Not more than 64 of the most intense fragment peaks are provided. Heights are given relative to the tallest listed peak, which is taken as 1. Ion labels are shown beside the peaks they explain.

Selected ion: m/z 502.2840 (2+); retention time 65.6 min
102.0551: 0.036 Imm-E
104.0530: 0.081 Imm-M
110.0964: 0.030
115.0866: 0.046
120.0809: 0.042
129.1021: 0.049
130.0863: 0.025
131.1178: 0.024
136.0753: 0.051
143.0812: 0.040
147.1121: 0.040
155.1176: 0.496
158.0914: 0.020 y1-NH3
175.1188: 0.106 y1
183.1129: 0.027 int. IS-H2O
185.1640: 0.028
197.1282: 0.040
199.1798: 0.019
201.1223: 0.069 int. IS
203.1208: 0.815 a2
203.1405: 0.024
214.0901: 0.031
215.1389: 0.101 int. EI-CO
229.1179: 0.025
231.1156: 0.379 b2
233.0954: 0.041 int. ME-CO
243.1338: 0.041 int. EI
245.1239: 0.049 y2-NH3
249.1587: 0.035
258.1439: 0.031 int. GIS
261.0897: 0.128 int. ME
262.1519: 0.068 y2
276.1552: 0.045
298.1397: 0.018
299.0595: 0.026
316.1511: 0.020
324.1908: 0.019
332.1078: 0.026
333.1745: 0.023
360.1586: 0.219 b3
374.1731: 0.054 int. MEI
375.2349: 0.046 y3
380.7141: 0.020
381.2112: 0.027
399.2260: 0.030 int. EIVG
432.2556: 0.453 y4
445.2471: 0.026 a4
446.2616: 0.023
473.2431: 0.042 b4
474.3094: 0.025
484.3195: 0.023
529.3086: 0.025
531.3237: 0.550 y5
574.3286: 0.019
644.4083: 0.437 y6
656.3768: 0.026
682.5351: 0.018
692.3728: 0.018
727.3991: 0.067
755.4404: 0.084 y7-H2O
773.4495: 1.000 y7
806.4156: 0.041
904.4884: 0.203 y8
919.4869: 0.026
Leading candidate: VMEIVGISR
Posterior probability: 99%
Molecular formula: C43H78N12O13S
Calculated mass: 1002.5532 Da
Precursor error: +0.2 ppm
Matched intensity: 76%
Bonds covered: 8 of 8
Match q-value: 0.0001
Source protein: phenylalanine--tRNA ligase (AXG93_3340s1210, A0A176VSH9)
Position in protein: 579-587
Taxon: Marchantia polymorpha
Neutral mass: 1002.553 Da

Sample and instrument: The sample was prepared from Marchantia polymorpha. The sample: run type: fraction series; material: thallus with rhizoids; pooled conditions: Tak-1, Tak-2, Mpfer-1, Mpmri-1; extract: strong cation exchange fractionation; fraction: SCX fraction 7. The proteins underwent trypsin digestion. Fragmentation: HCD; instrument: Q Exactive Plus.